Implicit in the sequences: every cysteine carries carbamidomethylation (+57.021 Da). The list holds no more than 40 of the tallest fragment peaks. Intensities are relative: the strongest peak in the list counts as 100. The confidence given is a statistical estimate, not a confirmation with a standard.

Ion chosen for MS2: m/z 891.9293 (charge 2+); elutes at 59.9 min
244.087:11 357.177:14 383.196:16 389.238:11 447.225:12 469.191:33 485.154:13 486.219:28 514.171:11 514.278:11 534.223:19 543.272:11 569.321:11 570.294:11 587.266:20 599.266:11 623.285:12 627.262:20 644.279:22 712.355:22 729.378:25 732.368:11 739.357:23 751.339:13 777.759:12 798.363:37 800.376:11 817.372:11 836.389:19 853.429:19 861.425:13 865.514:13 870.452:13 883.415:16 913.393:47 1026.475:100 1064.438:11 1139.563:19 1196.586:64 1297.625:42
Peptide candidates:
* LNEETGLIDYDMLEK (prob. 99%)
PTMs: none
Chemical formula: C77H123N17O29S
Monoisotopic mass: 1781.8393 Da
Error: +2.6 ppm
Explained intensity: 64%
Cleavages seen: 8 of 14
Protein: Serine hydroxymethyltransferase (shmt, Q8W4V3)
Residues: 209-223
Precursor neutral mass: 1781.844 Da
Stretches of unproven order: L1-E3, Y10-M12, L13-K15
Fragment assignments: 357.177 (b3); 389.238 (y3); 469.191 (b4-17); 486.219 (b4); 570.294 (y9^2); 587.266 (b5); 627.262 (b6-17); 644.279 (b6); 739.357 (b7-18); 798.363 (y6); 853.429 (b8-17); 870.452 (b8); 883.415 (precursor-17^2); 913.393 (y7); 1026.475 (y8); 1139.563 (y9); 1196.586 (y10); 1297.625 (y11)

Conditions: Digested with trypsin. Instrument for these spectra: Q Exactive.